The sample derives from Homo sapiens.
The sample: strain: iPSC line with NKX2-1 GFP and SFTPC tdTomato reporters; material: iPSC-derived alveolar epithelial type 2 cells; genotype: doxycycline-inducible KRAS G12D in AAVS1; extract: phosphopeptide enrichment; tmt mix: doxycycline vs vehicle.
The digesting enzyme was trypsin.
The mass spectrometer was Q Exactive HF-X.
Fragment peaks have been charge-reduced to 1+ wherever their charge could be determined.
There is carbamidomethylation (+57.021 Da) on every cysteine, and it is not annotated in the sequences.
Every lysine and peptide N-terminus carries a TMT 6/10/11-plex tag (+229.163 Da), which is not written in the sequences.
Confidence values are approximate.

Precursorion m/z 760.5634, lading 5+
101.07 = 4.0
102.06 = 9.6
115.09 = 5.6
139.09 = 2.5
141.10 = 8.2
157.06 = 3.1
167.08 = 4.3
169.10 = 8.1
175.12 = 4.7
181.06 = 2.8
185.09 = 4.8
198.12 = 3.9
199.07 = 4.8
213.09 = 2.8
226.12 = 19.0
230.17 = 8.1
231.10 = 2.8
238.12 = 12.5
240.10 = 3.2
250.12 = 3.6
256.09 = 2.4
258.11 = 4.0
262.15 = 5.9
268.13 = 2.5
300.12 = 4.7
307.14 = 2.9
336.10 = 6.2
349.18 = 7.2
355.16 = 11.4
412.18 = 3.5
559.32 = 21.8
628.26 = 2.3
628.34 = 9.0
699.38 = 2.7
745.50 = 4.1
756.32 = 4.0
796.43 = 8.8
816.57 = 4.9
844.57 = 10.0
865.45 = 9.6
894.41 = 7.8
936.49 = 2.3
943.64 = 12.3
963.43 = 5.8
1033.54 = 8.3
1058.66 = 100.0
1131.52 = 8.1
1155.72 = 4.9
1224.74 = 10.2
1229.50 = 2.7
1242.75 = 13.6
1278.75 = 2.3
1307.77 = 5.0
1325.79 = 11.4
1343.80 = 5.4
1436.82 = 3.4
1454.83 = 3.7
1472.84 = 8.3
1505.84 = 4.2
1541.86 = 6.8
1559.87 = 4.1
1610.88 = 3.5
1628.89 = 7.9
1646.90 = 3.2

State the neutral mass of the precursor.
3797.781 Da, found by subtracting 1.00728 from the m/z and multiplying the difference by 5.

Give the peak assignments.
y1 at 175.12; y2 at 262.15; y3 at 349.18; y5 at 559.32; y8 at 894.41; y11 at 1229.50; b3 at 745.50; b4 at 844.57; b5 at 943.64; b6 at 1058.66; b7 at 1155.72; b8 at 1242.75; b9 at 1343.80; b10 at 1472.84; b11 at 1559.87; b12 at 1646.90; y6-H3PO4 at 628.34; y7-H3PO4 at 699.38; y8-H3PO4 at 796.43; y9-H3PO4 at 963.43; y11-H3PO4 at 1131.52; b8-H2O at 1224.74; b9-H2O at 1325.79; b10-H2O at 1454.83; b11-H2O at 1541.86; b12-H2O at 1628.89; a4 at 816.57; PA-CO internal at 141.10; PS-H2O internal at 167.08; PA internal at 169.10; PS internal at 185.09; PQ-CO internal at 198.12; DP internal at 213.09; PQ internal at 226.12; TE internal at 231.10; QE-H2O internal at 240.10; QE internal at 258.11; DPS internal at 300.12; PAS[+79.9663] internal at 336.10; PQE internal at 355.16; PQEG internal at 412.18; PQEGSE internal at 628.26; imm. Q at 101.07; imm. E at 102.06; tag ion at 230.17

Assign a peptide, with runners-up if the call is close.
KASVVDPSTESSPAPQEGSEQPAS[+79.9663]PAS[+79.9663]PLSSR
Certainty: almost certain, 99%
Next best: none